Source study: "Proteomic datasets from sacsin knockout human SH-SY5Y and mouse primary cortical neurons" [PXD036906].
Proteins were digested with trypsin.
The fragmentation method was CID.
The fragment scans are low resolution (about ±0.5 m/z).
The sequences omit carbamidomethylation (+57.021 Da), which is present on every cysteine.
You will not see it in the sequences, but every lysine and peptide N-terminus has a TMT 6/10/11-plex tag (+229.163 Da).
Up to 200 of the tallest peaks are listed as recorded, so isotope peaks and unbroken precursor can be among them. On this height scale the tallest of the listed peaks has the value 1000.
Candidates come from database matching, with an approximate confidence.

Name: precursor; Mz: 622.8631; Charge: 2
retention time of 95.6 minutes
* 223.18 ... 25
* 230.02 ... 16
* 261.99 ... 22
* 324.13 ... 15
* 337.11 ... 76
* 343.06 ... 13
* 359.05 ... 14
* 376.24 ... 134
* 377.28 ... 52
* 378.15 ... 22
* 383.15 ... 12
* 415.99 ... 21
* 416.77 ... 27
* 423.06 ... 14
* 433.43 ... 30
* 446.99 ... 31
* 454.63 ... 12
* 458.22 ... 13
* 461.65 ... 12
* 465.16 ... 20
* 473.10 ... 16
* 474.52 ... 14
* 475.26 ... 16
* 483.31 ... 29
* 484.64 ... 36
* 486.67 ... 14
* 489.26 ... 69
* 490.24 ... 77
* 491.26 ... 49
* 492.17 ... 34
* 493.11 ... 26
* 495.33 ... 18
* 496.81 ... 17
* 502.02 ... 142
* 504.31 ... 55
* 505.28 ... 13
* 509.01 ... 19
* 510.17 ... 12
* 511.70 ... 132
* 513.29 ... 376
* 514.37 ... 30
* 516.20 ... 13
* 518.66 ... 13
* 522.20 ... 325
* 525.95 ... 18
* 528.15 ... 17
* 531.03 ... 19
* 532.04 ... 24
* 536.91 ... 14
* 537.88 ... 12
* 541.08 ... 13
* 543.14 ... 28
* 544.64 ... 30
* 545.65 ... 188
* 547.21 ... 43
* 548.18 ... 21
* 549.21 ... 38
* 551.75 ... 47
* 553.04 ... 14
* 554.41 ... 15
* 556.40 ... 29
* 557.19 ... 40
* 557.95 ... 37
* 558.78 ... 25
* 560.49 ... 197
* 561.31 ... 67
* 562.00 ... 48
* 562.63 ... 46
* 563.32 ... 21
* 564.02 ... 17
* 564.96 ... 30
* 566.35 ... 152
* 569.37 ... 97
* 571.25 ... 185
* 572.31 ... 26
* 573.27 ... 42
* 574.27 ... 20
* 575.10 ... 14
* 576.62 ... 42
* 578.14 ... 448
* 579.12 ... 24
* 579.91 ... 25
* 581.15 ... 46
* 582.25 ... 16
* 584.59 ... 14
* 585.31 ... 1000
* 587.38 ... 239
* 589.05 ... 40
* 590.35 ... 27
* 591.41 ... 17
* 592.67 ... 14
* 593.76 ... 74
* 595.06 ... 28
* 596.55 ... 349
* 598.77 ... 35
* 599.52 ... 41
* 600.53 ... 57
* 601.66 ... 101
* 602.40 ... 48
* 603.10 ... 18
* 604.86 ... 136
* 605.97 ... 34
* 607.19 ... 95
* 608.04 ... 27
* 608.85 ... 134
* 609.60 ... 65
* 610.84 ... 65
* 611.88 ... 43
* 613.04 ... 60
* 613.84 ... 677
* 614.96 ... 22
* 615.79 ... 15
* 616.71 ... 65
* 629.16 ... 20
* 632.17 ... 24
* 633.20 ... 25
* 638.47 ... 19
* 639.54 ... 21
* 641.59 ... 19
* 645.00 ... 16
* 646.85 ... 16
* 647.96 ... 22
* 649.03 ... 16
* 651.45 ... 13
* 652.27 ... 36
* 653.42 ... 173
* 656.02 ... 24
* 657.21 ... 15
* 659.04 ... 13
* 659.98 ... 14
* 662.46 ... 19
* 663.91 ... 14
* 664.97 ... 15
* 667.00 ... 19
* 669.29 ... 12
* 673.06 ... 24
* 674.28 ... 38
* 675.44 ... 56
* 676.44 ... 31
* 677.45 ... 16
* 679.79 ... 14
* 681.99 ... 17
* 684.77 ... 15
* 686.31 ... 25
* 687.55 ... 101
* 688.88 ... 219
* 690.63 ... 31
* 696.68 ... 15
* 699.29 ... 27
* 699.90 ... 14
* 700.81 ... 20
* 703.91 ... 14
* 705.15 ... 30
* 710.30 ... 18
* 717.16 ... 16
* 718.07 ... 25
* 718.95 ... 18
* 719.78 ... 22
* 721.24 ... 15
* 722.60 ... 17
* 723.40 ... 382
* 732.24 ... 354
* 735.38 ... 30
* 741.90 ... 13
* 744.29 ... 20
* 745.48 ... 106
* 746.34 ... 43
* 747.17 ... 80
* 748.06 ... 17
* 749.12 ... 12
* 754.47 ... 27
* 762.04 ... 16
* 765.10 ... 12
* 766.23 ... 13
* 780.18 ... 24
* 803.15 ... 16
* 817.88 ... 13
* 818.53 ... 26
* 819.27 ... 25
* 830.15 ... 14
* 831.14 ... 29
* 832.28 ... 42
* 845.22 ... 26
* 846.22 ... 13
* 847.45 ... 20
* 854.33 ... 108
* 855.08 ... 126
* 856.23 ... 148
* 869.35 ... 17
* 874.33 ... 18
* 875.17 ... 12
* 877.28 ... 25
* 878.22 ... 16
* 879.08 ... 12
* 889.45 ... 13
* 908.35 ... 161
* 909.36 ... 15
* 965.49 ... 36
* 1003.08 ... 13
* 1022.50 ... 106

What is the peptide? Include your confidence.
LGLPIGQGGFG [99%]

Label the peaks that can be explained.
613.84,precursor-H2O++
723.40,b5
513.29,b3
732.24,y8
522.20,y6
908.35,b7
1022.50,b9
337.11,y4
965.49,b8
514.37,b3 isotope
261.99,y3-H2O
909.36,b7 isotope

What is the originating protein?
Serine/threonine-protein kinase VRK1 (Vrk1, Q80X41), residues 39 to 49.

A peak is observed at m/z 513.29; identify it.
Peak m/z 513.29 -> b3: the first 3 residues (LGL), charge 1+.

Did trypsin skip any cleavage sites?
Missed cleavages: none.